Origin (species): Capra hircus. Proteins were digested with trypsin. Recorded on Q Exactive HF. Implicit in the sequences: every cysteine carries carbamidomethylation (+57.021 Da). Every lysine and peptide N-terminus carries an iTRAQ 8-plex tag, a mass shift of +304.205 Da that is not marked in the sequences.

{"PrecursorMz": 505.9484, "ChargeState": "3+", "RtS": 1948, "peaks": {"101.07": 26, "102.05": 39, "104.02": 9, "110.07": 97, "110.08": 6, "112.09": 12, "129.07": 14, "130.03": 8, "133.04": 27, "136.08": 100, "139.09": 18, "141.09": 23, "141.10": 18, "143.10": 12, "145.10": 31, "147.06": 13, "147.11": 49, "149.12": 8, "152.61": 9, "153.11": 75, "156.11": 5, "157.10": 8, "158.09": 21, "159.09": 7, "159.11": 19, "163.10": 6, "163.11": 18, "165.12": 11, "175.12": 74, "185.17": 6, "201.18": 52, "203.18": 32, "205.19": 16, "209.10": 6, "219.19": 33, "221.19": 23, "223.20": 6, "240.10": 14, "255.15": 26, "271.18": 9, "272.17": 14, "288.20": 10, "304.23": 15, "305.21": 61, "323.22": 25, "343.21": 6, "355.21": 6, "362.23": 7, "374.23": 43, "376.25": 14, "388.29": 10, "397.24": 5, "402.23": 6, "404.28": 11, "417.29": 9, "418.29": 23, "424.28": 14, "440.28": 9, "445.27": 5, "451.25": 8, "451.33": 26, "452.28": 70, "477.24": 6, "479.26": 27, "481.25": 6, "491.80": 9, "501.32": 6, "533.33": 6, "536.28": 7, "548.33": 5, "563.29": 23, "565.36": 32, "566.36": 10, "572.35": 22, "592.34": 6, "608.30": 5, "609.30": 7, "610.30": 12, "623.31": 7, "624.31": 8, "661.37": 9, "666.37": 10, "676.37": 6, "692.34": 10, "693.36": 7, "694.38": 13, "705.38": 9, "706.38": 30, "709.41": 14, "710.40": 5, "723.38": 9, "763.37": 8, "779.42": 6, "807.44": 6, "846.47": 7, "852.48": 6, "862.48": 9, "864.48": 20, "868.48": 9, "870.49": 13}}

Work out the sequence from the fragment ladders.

Since the precursor at m/z 505.9484 has charge 3+, its neutral mass is 1514.823 Da.

In the y series, reading runs from the C-terminus and begins at water plus a proton (19.018):
y1 175.12: +156.10 = R
y2 288.20: +113.08 = L/I
y4 501.32: +213.12 = maybe G + R, or N + V; order not shown
y5 572.35: +71.03 = A
y6 709.41: +137.06 = H
From the last y ion to the whole peptide (MH+): 806.42 = residues left unassigned

b ions read from the N-terminal end; the starting point is a proton (1.007):
b1 376.25: +375.24 = A with the terminal +304.21
b2 536.28: +160.03 = C(+57.02)
b3 623.31: +87.03 = S
b5 807.44: +184.13 = maybe A + L/I; order not shown

From these steps alone: ACS[184.13]HA[213.12]LR. Read L as L or I.

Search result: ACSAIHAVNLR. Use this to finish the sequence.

184.13 = AI (calculated 184.121)
213.12 = VN (calculated 213.111)
Peptide mass: 1514.829 Da (calculated).

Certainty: confident
Matched peaks:
imm(H)	110.07
y1+	175.12
imm(C(cam))	133.04
y5+	572.35
y1-NH3+	158.09
y6+	709.41
b1+	376.25
imm(R-NH3)	112.09
y2+	288.20
y2-NH3+	271.18
b2+	536.28
b3+	623.31
y6++	355.21
y4+	501.32
b5+	807.44